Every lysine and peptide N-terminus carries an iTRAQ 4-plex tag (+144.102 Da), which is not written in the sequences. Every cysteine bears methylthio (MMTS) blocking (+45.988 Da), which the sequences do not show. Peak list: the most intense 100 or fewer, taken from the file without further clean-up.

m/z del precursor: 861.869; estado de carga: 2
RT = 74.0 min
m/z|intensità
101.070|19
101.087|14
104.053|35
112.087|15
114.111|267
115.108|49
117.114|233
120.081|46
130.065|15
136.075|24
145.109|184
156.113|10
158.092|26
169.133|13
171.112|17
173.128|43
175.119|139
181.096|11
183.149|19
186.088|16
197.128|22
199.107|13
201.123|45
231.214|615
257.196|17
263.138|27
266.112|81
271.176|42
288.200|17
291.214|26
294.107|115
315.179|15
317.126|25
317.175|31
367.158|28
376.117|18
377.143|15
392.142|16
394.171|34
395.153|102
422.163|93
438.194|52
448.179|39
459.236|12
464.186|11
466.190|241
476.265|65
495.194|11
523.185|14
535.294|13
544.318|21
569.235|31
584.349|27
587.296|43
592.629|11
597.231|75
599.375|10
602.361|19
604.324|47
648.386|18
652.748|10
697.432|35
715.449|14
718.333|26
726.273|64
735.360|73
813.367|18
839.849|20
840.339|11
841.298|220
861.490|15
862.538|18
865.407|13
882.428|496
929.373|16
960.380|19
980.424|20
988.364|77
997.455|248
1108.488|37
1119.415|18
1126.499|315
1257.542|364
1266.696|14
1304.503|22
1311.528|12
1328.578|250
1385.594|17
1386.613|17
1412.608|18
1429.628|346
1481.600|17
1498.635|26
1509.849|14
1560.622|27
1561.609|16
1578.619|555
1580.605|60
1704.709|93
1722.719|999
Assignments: 101.070 (immonium Q); 104.053 (immonium M); 112.087 (immonium R-NH3); 114.111 (tag reporter); 115.108 (tag reporter); 117.114 (tag reporter); 120.081 (immonium F); 145.109 (intact tag); 158.092 (y1-NH3); 175.119 (y1); 186.088 (int. QG); 266.112 (a1); 271.176 (y2-NH3); 288.200 (y2); 294.107 (b1); 317.126 (int. MQG); 367.158 (a2); 376.117 (int. MED); 377.143 (b2-H2O); 392.142 (int. EDF); 395.153 (b2); 438.194 (a3); 448.179 (b3-H2O); 459.236 (y4-NH3); 466.190 (b3); 476.265 (y4); 523.185 (int. MEDF); 569.235 (a4); 587.296 (y5-NH3); 597.231 (b4); 604.324 (y5); 718.333 (y6-NH3); 726.273 (b5); 735.360 (y6); 841.298 (b6); 865.407 (y7-NH3); 882.428 (y7); 960.380 (a7); 980.424 (y8-NH3); 988.364 (b7); 997.455 (y8); 1108.488 (y9-H2O); 1119.415 (b8); 1126.499 (y9); 1257.542 (y10); 1304.503 (b10); 1328.578 (y11); 1412.608 (y12-NH3); 1429.628 (y12); 1722.719 (precursor)
Sequence: CTAMEDFMQGMLR
Confidence: very strong, 99%
Other candidates: none in contention
Formula: C67[13C]3H115N18[15N]O21S5
Source protein: Bifunctional inhibitor/plant lipid transfer protein/seed storage helical domain-containing protein (A0A1D5UB33)
Location: 129-141
Precursor neutral mass: 1721.723 Da
Order taken from the database: none

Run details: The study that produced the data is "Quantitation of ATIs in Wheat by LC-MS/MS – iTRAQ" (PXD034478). The study covers Triticum aestivum and Triticum turgidum subsp. durum. Amylase/trypsin inhibitors (ATIs) were silenced in common wheat (Bobwhite, by RNAi) and durum wheat (Svevo, by CRISPR-Cas9 editing), and controls and silenced lines were compared by several LC-MS/MS quantitation approaches. In this iTRAQ dataset each durum or common wheat repetition combined the control cultivar (two channels) and one silenced line (two channels) in a 4-plex, fractionated into 12 high-pH fractions. The digest was prepared with trypsin. Instrument for these spectra: Q Exactive HF.